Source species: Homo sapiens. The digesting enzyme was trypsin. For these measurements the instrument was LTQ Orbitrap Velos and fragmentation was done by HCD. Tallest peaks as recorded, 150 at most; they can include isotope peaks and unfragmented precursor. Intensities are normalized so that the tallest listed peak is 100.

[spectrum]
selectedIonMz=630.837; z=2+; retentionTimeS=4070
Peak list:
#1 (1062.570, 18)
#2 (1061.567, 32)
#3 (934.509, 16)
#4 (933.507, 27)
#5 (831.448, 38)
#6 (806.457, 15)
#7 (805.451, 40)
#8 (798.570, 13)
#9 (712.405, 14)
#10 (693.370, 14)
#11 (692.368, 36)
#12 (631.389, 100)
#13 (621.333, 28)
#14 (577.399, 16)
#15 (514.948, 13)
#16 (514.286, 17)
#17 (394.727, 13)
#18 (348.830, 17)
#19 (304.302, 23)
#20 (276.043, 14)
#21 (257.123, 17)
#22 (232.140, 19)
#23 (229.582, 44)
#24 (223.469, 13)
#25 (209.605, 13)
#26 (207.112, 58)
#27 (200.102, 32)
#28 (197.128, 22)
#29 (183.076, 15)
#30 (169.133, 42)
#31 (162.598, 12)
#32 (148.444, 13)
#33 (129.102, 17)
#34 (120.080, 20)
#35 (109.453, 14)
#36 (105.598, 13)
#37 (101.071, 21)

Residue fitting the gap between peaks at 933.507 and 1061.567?
The interval measures 128.060 and matches glutamine (Q), residue mass 128.059.

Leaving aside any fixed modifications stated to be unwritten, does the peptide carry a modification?
None to report.

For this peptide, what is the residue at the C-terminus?
Arginine [R].

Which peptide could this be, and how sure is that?
AQQQLAFLEGR
Probability: 99%

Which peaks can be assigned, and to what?
101.071: Imm-Q
120.080: Imm-F
183.076: b2-NH3
200.102: b2
232.140: y2
621.333: y5
692.368: y6
693.370: y6 M+1
805.451: y7
806.457: y7 M+1
933.507: y8
934.509: y8 M+1
1061.567: y9
1062.570: y9 M+1

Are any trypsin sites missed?
The peptide contains none.

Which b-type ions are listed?
b2.